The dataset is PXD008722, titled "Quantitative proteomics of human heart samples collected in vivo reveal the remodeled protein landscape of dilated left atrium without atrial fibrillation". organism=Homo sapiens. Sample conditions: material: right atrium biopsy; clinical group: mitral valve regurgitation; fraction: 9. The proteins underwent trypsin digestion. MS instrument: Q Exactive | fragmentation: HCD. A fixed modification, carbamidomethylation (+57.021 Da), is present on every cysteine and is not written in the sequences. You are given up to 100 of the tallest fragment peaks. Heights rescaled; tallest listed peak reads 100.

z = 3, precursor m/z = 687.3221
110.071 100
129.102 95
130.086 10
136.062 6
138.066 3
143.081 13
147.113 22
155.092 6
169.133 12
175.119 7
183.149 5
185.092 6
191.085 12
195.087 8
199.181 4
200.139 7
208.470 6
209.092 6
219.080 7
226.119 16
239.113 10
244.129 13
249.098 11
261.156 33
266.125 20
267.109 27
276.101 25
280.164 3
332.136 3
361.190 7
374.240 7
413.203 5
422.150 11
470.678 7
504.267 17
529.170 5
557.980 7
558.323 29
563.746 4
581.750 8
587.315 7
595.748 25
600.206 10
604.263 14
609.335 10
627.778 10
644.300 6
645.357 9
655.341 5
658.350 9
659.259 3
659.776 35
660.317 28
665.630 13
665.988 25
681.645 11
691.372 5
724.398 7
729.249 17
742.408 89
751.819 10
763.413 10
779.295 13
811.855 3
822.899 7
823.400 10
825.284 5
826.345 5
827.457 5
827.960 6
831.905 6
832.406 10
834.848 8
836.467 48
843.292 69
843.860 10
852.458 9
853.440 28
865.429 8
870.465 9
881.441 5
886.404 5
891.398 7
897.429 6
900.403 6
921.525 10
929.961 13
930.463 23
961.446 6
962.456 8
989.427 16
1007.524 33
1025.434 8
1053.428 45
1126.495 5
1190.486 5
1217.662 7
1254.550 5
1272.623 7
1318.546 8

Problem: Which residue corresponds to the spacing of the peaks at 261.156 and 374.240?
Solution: gap=113.084; residue=leucine or isoleucine (L/I); residue mass=113.084

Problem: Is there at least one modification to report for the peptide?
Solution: Yes. Modification list: oxidation on M3.

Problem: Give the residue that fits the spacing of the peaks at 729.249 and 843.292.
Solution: The interval measures 114.043 and matches asparagine (N), residue mass 114.043.

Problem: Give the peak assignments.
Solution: 147.113 [y1], 261.156 [y2], 374.240 [y3], 558.323 [y5], 645.357 [y6], 742.408 [y7], 870.465 [y8], 1007.524 [y9], 504.267 [y9++], 1217.662 [y11], 609.335 [y11++], 897.429 [y16++], 267.109 [b2], 529.170 [b4], 600.206 [b5], 729.249 [b6], 843.292 [b7], 422.150 [b7++], 470.678 [b8++], 1053.428 [b9], 1190.486 [b10], 595.748 [b10++], 1318.546 [b11], 659.776 [b11++], 751.819 [b13++], 843.860 [b15++], 900.403 [b16++], 129.102 [y1-H2O], 130.086 [y1-NH3], 244.129 [y2-NH3], 724.398 [y7-H2O], 852.458 [y8-H2O], 853.440 [y8-NH3], 865.429 [y16-CH4SO++], 249.098 [b2-H2O], 779.295 [b7-CH4SO], 825.284 [b7-H2O], 989.427 [b9-CH4SO], 1126.495 [b10-CH4SO], 1254.550 [b11-CH4SO], 834.848 [b15-H2O++], 891.398 [b16-H2O++], 239.113 [a2], 1025.434 [a9], 665.988 [p-CH4SO+++], 681.645 [p-NH3+++], 185.092 [internal PS], 226.119 [internal QP], 266.125 [internal HQ], 110.071 [imm H]

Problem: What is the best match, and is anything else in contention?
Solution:
* HEM(ox)DAENPLHQPSPSLNK | confident, 99%